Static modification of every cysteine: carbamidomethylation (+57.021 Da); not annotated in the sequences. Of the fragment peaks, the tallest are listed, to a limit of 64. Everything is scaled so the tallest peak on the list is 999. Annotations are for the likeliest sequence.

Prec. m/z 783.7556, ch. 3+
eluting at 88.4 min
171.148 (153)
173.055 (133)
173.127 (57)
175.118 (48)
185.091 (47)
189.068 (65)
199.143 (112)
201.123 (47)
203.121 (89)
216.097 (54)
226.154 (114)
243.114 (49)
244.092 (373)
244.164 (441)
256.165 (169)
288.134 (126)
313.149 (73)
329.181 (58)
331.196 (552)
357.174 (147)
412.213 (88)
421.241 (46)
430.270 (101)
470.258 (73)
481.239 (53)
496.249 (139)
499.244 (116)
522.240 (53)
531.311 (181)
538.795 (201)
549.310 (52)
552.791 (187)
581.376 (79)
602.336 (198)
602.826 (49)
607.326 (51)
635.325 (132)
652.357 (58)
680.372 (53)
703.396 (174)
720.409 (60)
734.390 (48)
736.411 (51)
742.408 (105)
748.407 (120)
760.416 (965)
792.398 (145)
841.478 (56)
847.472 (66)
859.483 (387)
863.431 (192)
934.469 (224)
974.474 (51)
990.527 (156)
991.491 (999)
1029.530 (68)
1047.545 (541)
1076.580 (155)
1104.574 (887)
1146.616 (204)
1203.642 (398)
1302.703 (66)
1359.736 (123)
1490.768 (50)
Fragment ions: y2 = 244.164, y3 = 331.196, y5 = 531.311, y7 = 703.396, y8 = 760.416, y9 = 859.483, y10 = 990.527, y11 = 1047.545, y12 = 1146.616, b2 = 173.055, b3 = 244.092, b4 = 357.174, b5 = 470.258, b8 = 792.398, b9 = 863.431, b10 = 934.469, b11 = 991.491, b11++ = 496.249, b12 = 1104.574, b12++ = 552.791, b13 = 1203.642, b14 = 1302.703, b15 = 1359.736, b15++ = 680.372, b16 = 1490.768, y2-H2O = 226.154, y8-H2O = 742.408, y9-H2O = 841.478, y9-H2O++ = 421.241, y11-H2O = 1029.530, b11-NH3 = 974.474, a3 = 216.097, a4 = 329.181, a12 = 1076.580, VV-CO internal = 171.148, TV-CO internal = 173.127, SP internal = 185.091, GM internal = 189.068, VV internal = 199.143, TV internal = 201.123, VVG internal = 256.165, VGM internal = 288.134
Call: DGAILANHAAGIVVGMVGTATVSPK, 99%
Mods: none
Monoisotopic mass: 2348.2522 Da
Mass error: -3.1 ppm
Share of listed intensity explained: 83%
Backbone bonds with an ion: 18 of 24
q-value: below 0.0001
Protein: D-beta-D-heptose 7-phosphate kinase, domain I of bifunctional protein HldE (rfaEa, A0A0K2GFG7)
Protein positions: 305-329
Order taken from the database: D1-G2, A6-H8, T19-A20, T21-V22, P24-K25

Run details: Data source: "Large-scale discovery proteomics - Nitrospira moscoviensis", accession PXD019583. The sample is from Nitrospira moscoviensis. The protein sample was treated with trypsin for digestion. Spectra were acquired on Q Exactive.